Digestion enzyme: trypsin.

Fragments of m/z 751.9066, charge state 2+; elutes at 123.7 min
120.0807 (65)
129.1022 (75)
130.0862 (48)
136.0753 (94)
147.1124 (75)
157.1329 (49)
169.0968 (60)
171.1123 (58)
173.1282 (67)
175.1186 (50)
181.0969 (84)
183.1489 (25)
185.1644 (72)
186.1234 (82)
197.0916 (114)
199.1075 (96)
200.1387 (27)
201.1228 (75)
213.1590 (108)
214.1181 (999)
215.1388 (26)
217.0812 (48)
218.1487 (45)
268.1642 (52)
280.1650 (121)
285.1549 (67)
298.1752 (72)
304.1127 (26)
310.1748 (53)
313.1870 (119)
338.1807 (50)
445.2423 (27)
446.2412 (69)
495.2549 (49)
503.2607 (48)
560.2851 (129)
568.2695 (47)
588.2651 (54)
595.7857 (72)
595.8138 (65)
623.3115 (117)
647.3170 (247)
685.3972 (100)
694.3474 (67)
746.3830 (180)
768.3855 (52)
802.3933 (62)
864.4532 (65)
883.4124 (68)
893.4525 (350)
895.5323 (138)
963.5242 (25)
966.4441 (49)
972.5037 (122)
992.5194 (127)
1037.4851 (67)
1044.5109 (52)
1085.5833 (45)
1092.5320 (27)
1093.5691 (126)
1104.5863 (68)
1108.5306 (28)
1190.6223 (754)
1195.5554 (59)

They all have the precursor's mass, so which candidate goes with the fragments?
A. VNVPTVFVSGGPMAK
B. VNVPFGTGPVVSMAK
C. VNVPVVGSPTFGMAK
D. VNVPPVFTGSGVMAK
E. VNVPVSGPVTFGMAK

Option A, VNVPTVFVSGGPMAK.

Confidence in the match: very strong
Ion assignments:
214.1181 b2
1190.6223 y12
893.4525 y9
647.3170 y7
746.3830 y8
560.2851 y6
992.5194 y10
1093.5691 y11
280.1650 internal VPT-H2O
313.1870 b3
197.0916 b2-NH3
199.1075 internal PT
181.0969 internal PT-H2O
186.1234 a2
147.1124 y1
129.1022 y1-H2O
201.1228 y2-NH3
298.1752 internal VPT
446.2412 y4
120.0807 imm. F
595.8138 y12++
171.1123 internal PT-CO
503.2607 y5
130.0862 y1-NH3
218.1487 y2
445.2423 internal PTVF
200.1387 y2-H2O